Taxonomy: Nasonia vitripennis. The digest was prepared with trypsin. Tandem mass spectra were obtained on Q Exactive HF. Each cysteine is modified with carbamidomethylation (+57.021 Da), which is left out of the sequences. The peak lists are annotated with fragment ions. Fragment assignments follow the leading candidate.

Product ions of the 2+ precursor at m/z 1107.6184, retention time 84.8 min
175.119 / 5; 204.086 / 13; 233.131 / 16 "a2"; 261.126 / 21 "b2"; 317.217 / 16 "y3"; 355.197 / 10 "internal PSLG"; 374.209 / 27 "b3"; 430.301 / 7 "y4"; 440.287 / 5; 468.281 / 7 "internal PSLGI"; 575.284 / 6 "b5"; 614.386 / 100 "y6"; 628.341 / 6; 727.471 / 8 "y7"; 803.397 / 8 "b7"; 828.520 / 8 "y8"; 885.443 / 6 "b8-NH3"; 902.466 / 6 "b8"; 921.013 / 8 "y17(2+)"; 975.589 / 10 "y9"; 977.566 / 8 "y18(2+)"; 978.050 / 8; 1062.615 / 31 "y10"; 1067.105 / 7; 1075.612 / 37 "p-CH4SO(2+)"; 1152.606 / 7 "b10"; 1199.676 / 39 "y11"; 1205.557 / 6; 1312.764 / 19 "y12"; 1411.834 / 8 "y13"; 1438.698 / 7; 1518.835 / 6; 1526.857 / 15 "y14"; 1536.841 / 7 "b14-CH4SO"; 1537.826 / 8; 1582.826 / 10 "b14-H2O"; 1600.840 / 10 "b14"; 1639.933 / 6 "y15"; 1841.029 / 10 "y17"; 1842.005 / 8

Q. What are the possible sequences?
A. {"M[Oxidation]LINSLDVIHSFTIPSLGIK": "firm"}